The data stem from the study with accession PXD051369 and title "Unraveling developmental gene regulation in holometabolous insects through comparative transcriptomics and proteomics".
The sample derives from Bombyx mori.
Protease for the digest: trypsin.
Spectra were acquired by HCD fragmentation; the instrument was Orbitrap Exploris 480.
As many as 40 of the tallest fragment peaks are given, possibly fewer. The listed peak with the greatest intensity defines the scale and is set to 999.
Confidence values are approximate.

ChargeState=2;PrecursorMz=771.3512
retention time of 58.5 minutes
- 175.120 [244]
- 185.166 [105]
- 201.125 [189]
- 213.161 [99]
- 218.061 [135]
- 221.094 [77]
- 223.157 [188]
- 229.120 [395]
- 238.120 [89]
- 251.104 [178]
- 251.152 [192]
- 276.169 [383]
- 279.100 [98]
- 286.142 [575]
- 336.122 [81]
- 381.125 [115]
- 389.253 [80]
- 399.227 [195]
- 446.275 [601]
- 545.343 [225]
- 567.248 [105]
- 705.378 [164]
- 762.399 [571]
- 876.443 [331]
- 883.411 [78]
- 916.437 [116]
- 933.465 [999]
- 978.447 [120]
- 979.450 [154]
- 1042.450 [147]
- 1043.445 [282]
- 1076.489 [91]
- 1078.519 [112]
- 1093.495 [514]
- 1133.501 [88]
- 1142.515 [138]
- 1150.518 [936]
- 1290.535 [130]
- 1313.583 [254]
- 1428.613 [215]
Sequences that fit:
  IDYGC(cam)GNGC(cam)VGITR - 0.99
Mods: carbamidomethylation on C5 and carbamidomethylation on C9
Calculated monoisotopic mass: 1540.6762 Da
Precursor mass error: +7.5 ppm
Matched intensity: 72%
Order taken from the database: none
Fragment assignments: y1+ (175.12); y2+ (276.17); y3+ (389.25); y4+ (446.28); y5+ (545.34); y6+ (705.38); y7+ (762.40); y8+ (876.44); y9+ (933.47); y10+ (1093.50); y11+ (1150.52); y12+ (1313.58); y13+ (1428.61); b2+ (229.12); y9-NH3+ (916.44); y11-NH3+ (1133.50); y11-NH3++ (567.25); a2+ (201.13); int(GC(cam)) (218.06); int(YG) (221.09); int(DY-CO) (251.10); int(DY) (279.10); int(DYG) (336.12); int(YGC(cam)) (381.13)